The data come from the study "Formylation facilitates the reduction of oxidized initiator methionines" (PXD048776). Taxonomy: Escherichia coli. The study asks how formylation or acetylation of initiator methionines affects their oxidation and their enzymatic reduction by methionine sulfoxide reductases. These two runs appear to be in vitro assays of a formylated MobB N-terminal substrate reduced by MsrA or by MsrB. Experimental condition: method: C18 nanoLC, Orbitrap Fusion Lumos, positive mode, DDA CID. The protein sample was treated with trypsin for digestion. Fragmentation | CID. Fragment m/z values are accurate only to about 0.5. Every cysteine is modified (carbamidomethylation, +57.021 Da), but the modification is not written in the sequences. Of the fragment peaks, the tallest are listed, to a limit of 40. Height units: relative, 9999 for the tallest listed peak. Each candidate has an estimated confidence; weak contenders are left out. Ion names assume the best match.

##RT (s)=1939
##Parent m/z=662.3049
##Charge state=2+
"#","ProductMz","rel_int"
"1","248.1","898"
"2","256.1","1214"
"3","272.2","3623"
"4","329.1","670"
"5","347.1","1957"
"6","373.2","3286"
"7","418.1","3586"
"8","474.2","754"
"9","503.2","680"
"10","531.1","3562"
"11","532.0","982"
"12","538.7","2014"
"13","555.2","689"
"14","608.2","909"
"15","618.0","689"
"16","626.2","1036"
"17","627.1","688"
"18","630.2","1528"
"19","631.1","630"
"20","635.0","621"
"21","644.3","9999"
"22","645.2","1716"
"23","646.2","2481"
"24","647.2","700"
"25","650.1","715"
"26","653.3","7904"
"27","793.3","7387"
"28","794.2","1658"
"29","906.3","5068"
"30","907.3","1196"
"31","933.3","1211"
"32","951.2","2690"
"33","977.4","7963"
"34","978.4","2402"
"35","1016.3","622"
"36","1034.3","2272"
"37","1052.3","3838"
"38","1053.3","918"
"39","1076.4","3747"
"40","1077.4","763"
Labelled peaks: 272.2 (y2), 373.2 (y3), 474.2 (y4), 646.2 (y6), 793.3 (y7), 906.3 (y8), 977.4 (y9), 1076.4 (y10), 538.7 (y10++), 248.1 (b2), 347.1 (b3), 418.1 (b4), 951.2 (b9), 1052.3 (b10), 329.1 (b3-H2O), 933.3 (b9-H2O), 1034.3 (b10-H2O), 503.2 (a5), 650.1 (a6), 531.1 (b5 or y5), 653.3 (p-H2O++), 647.2 (y6 isotope), 794.2 (y7 isotope), 907.3 (y8 isotope), 978.4 (y9 isotope), 1053.3 (b10 isotope), 1077.4 (y10 isotope)
Potential peptides:
#1 SCVAIM[+15.9949]DGTTPR	0.99
Modifications: oxidation on M6
Calculated monoisotopic mass: 1322.5959 Da
Mass error: -0.5 ppm
Share of listed intensity explained: 78%
Protein: Chaperone protein DnaK (dnaK, P0A6Z0)
Taxon: Escherichia coli
Specificity: one end was not made by the enzyme
Residues the ladder does not order: S1-C2, D7-G8, P11-R12